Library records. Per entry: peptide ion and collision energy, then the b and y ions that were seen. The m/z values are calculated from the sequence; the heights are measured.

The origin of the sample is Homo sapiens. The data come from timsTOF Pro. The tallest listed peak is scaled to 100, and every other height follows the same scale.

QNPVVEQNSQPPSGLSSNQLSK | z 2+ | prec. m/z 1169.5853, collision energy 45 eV
243.11 (74.1) <b2>
340.16 (48.1) <b3>
439.23 (70.9) <b4>
538.30 (22.8) <b5>
589.33 (92.4) <y5>
667.34 (51.9) <b6>
676.36 (52.5) <y6>
763.39 (86.1) <y7>
795.40 (100.0) <b7>
933.50 (22.8) <y9>
1124.53 (47.5) <b10>
1214.64 (47.5) <y12>
1405.67 (36.1) <b13>
1429.73 (26.0) <y14>
1543.77 (5.7) <y15>
1575.78 (37.4) <b15>

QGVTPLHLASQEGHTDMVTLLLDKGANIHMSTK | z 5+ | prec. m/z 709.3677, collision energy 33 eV
335.19 (26.9) <y3>
358.69 (63.4) <y6^2+>
367.20 (68.7) <b7^2+>
466.23 (6.7) <y4>
479.74 (100.0) <y9^2+>
483.26 (83.6) <b5>
543.79 (53.0) <y10^2+>
596.34 (59.7) <b6>
603.29 (63.4) <y5>
657.85 (74.6) <y12^2+>
714.39 (71.6) <y13^2+>
716.38 (41.0) <y6>
728.37 (64.2) <b14^2+>
821.45 (47.8) <y15^2+>
830.42 (20.2) <y7>
870.99 (61.2) <y16^2+>
901.46 (43.3) <y8>
958.48 (53.0) <y9>
994.02 (45.5) <y18^2+>
1001.99 (30.6) <b19^2+>
1004.55 (26.9) <b10>
1201.60 (32.8) <y11>
1314.68 (63.4) <y12>

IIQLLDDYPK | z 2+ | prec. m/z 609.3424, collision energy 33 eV
244.17 (46.6) <y2>
355.23 (36.3) <b3>
407.23 (17.6) <y3>
468.32 (4.7) <b4>
522.26 (34.2) <y4>
637.28 (17.6) <y5>
750.37 (22.3) <y6>
863.45 (34.2) <y7>
974.52 (18.1) <b8>
991.51 (100.0) <y8>
1104.59 (19.7) <y9>

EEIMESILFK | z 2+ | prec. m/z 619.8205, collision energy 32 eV
259.09 (52.8) <b2>
294.18 (61.1) <y2>
372.18 (63.9) <b3>
407.27 (34.0) <y3>
503.22 (27.1) <b4>
520.35 (41.0) <y4>
607.38 (54.9) <y5>
719.29 (43.1) <b6>
736.42 (77.8) <y6>
867.46 (100.0) <y7>
980.55 (52.1) <y8>
1109.59 (31.2) <y9>

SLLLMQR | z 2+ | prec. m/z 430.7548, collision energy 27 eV
303.18 (12.8) <y2>
314.21 (13.0) <b3>
434.22 (63.7) <y3>
547.30 (94.4) <y4>
660.39 (100.0) <y5>
773.47 (19.4) <y6>